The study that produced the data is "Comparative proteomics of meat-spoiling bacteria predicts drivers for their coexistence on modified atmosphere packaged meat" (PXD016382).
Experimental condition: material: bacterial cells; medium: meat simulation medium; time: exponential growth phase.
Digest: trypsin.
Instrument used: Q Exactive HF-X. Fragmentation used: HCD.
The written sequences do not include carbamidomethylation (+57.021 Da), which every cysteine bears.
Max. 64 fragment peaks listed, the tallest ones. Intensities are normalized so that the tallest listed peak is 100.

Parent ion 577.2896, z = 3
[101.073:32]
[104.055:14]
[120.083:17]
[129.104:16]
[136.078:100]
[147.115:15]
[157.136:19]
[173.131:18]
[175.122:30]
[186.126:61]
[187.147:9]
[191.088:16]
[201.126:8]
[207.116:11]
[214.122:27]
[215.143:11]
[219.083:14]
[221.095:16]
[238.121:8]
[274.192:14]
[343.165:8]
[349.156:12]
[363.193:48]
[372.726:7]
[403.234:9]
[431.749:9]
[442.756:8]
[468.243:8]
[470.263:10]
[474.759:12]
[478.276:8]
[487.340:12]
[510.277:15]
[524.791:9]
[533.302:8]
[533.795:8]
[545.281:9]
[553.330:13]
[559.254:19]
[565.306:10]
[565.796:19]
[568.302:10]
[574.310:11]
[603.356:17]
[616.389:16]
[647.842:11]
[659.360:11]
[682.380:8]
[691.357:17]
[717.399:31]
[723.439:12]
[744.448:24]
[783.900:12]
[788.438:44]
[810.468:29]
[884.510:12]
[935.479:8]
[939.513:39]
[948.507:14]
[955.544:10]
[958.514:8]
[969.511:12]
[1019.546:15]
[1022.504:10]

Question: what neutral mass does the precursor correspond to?
A neutral mass of 1728.847 Da follows from (m/z − 1.00728) × 3.

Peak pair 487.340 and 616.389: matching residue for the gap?
The peaks are 129.049 apart, matching glutamate (E) with residue mass 129.043.

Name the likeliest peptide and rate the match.
YGQSFQAGM[Oxidation]GAEAIKR
Match probability: 0.99

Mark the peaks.
- immonium Q, 101.073
- immonium M, 104.055
- immonium F, 120.083
- immonium Y, 136.078
- y1, 175.122
- b2, 221.095
- b3, 349.156
- y7++, 372.726
- y9-CH4SO++, 442.756
- y9++, 474.759
- y10-CH4SO++, 478.276
- y4, 487.340
- y10++, 510.277
- y11-H2O++, 565.306
- y11-NH3++, 565.796
- y11++, 574.310
- y5, 616.389
- y12++, 647.842
- y13-CH4SO++, 659.360
- y13++, 691.357
- y7, 744.448
- y15++, 783.900
- y9-CH4SO, 884.510
- y9, 948.507
- y10-CH4SO, 955.544
- y10, 1019.546
Probably mixed in: MSM[Oxidation]ANSLEVR, 2+, precursor 577.28. Ions: b2 219.083, y2 274.192, y3 403.234, y5 603.356, y6 717.399, y7 788.438, y8 935.479, y9 1022.504